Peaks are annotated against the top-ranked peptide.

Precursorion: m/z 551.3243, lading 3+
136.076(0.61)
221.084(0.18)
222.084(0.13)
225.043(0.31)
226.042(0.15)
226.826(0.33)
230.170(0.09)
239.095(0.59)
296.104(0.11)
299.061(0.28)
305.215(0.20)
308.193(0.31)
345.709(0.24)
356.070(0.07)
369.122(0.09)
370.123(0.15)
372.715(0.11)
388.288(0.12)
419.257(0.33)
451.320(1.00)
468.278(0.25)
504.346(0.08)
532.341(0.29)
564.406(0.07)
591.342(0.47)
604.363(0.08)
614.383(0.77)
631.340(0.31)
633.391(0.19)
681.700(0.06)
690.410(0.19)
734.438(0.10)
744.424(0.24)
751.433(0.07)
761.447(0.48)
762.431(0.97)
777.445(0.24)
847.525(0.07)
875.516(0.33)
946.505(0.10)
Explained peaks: 451.320 y1, 614.383 y2, 777.445 y3, 419.257 b1, 532.341 b2, 633.391 b3, 762.431 b4, 875.516 b5, 744.424 b4-H2O, 504.346 a2, 734.438 a4, 847.525 a5, 136.076 imm. Y, 305.215 tag ion
Best hit: (+304.21)-NITELYYK(+304.21)
Conf.: high
Formula: C65[13C]14H124N12[15N]4O21 | Explained intensity: 50% | Cleavages seen: 7 of 7 | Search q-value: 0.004 | From protein: Elongation factor G-binding protein C-terminal treble-clef zinc-finger domain-containing protein (Bd3676, Q6MH80) | Residues: 145-152 | Neutral mass: 1650.951 Da | Stretches of unproven order: none

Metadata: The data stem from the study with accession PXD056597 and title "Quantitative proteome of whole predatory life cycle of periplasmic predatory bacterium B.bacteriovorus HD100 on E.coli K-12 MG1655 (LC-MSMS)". Taxonomy: Bdellovibrio bacteriovorus HD100. Recorded for this sample: strain: HD100 and K-12 MG1655; material: cell pellet; genotype: wild type; medium: Ca/HEPES buffer. The digesting enzyme was trypsin. Run on Orbitrap Fusion Lumos.